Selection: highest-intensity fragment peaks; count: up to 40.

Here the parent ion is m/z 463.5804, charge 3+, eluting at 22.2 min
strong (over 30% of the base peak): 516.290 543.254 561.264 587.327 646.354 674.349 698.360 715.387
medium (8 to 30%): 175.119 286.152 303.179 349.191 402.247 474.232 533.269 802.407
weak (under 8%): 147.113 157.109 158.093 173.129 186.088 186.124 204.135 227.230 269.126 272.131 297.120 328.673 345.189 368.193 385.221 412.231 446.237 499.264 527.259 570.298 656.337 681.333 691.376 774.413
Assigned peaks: 175.119 y1 | 303.179 y2 | 402.247 y3 | 516.290 y4 | 587.327 y5 | 715.387 y6 | 345.189 b3 | 474.232 b4 | 561.264 b5 | 674.349 b6 | 802.407 b7 | 157.109 y1-18 | 158.093 y1-17 | 286.152 y2-17 | 385.221 y3-17 | 499.264 y4-17 | 570.298 y5-17 | 698.360 y6-17 | 543.254 b5-18 | 272.131 b5-18^2+ | 656.337 b6-18 | 328.673 b6-18^2+ | 446.237 a4 | 533.269 a5 | 646.354 a6 | 774.413 a7 | 186.088 int. AN
What it could be: {"RSTESLQANVQR": "high, 99%"}
Formula: C55H97N21O21; Mass error: +1.9 ppm; Matched intensity: 90%; Bonds covered: 9 of 11; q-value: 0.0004; From protein: Large ribosomal subunit protein eL13 (rpl13, Q90Z10); Protein positions: 105-116

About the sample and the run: Origin (species): Danio rerio. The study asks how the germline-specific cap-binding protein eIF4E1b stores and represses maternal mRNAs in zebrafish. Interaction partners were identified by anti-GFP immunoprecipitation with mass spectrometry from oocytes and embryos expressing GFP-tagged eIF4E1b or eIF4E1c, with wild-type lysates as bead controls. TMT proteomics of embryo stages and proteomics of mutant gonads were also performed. Protease for the digest: trypsin. MS2 fragmentation method: HCD.